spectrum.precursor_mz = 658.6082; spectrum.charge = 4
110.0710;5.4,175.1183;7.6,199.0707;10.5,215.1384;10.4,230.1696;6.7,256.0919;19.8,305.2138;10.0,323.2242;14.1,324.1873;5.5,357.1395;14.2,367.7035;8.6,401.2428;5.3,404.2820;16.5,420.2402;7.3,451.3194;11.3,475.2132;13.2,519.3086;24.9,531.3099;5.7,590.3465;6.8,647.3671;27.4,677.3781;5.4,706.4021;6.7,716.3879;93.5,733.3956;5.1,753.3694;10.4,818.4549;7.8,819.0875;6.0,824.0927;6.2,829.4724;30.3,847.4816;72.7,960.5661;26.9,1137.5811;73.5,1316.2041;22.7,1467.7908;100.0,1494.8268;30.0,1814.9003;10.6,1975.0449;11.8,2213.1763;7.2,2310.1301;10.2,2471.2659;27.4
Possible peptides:
1) [+304.2071]-DGIIDK[+304.2071]EDLRDTFAAMGR	very likely
Calculated monoisotopic mass: 2630.3983 Da
Share of listed intensity explained: 23%
Backbone bonds with an ion: 7 of 17
Precursor neutral mass: 2630.404 Da
Assigned peaks:
110.0710;5.4 (?),175.1183;7.6 (y1),199.0707;10.5 (?),215.1384;10.4 (?),230.1696;6.7 (?),256.0919;19.8 (?),305.2138;10.0 (tag ion),323.2242;14.1 (?),324.1873;5.5 (?),357.1395;14.2 (?),367.7035;8.6 (?),401.2428;5.3 (?),404.2820;16.5 (?),420.2402;7.3 (b1),451.3194;11.3 (?),475.2132;13.2 (?),519.3086;24.9 (?),531.3099;5.7 (?),590.3465;6.8 (b3),647.3671;27.4 (?),677.3781;5.4 (?),706.4021;6.7 (?),716.3879;93.5 (?),733.3956;5.1 (b14 3+),753.3694;10.4 (y7),818.4549;7.8 (b5),819.0875;6.0 (?),824.0927;6.2 (?),829.4724;30.3 (?),847.4816;72.7 (?),960.5661;26.9 (?),1137.5811;73.5 (y10),1316.2041;22.7 (precursor 2+),1467.7908;100.0 (?),1494.8268;30.0 (b8),1814.9003;10.6 (?),1975.0449;11.8 (?),2213.1763;7.2 (?),2310.1301;10.2 (?),2471.2659;27.4 (?)

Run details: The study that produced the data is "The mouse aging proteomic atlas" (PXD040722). In terms of species, the sample is from Mus musculus. Recorded for this sample: strain: C57BL/6J; genotype: wild type; mixed in run: ages 6, 15, 24 and 30 months. Digestion of the proteins employed trypsin. Instrument used: Orbitrap Fusion Lumos.